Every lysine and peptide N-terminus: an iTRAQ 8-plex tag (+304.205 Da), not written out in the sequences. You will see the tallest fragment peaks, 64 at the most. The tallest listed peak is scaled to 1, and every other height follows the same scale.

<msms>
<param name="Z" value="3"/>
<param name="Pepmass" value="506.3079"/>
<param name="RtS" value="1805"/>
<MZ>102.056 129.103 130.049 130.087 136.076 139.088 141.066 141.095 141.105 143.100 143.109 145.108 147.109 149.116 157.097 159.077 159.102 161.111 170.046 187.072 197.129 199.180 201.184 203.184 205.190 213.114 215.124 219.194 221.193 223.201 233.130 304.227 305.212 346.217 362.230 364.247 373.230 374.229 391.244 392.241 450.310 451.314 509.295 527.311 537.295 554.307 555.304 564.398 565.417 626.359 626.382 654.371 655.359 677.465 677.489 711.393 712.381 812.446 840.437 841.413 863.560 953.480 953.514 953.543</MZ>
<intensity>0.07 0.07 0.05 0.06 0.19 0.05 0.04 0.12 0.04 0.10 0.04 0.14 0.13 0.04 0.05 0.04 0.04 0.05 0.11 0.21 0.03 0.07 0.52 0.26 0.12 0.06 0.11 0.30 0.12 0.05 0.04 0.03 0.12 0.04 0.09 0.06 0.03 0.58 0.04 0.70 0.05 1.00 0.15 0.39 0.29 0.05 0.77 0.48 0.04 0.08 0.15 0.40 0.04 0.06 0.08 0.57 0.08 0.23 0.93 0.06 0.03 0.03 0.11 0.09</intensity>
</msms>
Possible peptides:
  SYVGELLK | confident, 99%
Molecular formula: C56[13C]14H117N15[15N]2O19
Calculated monoisotopic mass: 1515.9122 Da
Precursor error: -6.8 ppm
Intensity explained: 61%
Bonds covered: 7 of 7
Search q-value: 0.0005
Taxon: Thermococcus eurythermalis
Measured neutral mass: 1515.902 Da
Residues the ladder does not order: none
Annotated peaks: 451.314 y1; 564.398 y2; 392.241 b1; 555.304 b2; 654.371 b3; 711.393 b4; 840.437 b5; 953.514 b6; 537.295 b2-H2O; 364.247 a1; 527.311 a2; 626.382 a3; 812.446 a5; 129.103 int. VG-CO; 157.097 int. VG; 159.077 int. GE-CO; 187.072 int. GE; 102.056 immonium E; 136.076 immonium Y; 305.212 whole tag

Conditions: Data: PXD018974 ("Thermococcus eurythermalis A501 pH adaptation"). The sample was sourced from Thermococcus eurythermalis. Sample details: strain: A501; material: cells; medium: Thermococcales rich medium; time: mid-exponential phase; mixed conditions: pH 4, pH 7 (control), pH 9; genome: CP008887-CP008888. Protease for the digest: trypsin. The instrument in this experiment was TripleTOF 5600.